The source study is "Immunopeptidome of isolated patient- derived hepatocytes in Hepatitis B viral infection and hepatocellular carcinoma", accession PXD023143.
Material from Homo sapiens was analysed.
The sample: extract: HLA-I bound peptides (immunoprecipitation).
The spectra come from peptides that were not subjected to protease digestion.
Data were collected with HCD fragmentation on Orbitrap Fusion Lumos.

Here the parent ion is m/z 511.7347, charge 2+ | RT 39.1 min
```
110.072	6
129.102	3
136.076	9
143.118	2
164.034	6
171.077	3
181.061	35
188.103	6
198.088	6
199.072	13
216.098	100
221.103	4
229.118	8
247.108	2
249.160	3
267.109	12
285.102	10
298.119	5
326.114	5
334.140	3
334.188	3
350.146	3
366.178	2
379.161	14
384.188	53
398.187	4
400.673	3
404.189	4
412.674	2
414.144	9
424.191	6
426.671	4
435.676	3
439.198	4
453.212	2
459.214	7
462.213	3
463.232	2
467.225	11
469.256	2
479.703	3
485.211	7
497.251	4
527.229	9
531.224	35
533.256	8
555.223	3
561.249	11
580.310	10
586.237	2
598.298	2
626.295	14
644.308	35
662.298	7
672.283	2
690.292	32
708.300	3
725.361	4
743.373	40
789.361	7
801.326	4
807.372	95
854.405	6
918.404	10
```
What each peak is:
y3 +HEV: 384.188
y4 +M[Oxidation]: 531.224
y5 +L: 644.308
y6 +Y: 807.372
y6^2+: 404.189
b2 +SQ: 216.098
b3 +Y: 379.161
y2-18: 229.118
y3-18: 366.178
y4-64: 467.225
y5-64: 580.310
y5-18: 626.295
y6-64: 743.373
y6-18: 789.361
y7-17: 918.404
y7-18^2+: 459.214
b2-18: 198.088
b2-17: 199.072
a2: 188.103
HE internal: 267.109
M[Oxidation]H internal: 285.102
LM[Oxidation]H internal: 398.187
M[Oxidation]HE internal: 414.144
YLM[Oxidation] internal: 424.191
LM[Oxidation]HE internal: 527.229
YLM[Oxidation]H internal: 561.249
imm. H: 110.072
imm. Y: 136.076
Suggested sequence: SQYLM[Oxidation]HEV [0.99]
Calculated monoisotopic mass: 1021.4539 Da; Precursor error: +0.9 ppm; Matched intensity: 74%; Backbone bonds with an ion: 4 of 7; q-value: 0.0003; Protein's organism: Homo sapiens; Observed mass: 1021.455 Da; Residues whose order the peaks leave open: S1-Q2, H6-V8